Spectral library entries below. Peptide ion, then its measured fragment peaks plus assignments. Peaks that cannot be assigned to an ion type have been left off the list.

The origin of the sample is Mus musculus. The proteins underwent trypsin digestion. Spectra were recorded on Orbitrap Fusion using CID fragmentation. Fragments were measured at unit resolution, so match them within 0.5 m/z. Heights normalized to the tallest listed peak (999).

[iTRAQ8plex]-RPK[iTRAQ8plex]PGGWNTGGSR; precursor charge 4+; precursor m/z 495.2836
376.24 931 y4
477.26 999 y5
478.29 387 y5 iso1
491.08 718 prec-18^4
501.60 582 b8^3
572.96 378 b5^2
591.33 383 y6
601.81 328 b6^2
602.34 329 b12^3
Confidence: very likely

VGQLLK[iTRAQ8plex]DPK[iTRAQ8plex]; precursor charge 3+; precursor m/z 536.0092
434.28 112 y1-17
451.23 120 y1
472.31 160 b6^2
511.41 103 b5
529.83 426 b7^2
548.41 999 y2
549.40 216 y2 iso1
604.96 213 y5^2
661.50 223 y6^2
663.51 130 y3
Confidence: near certain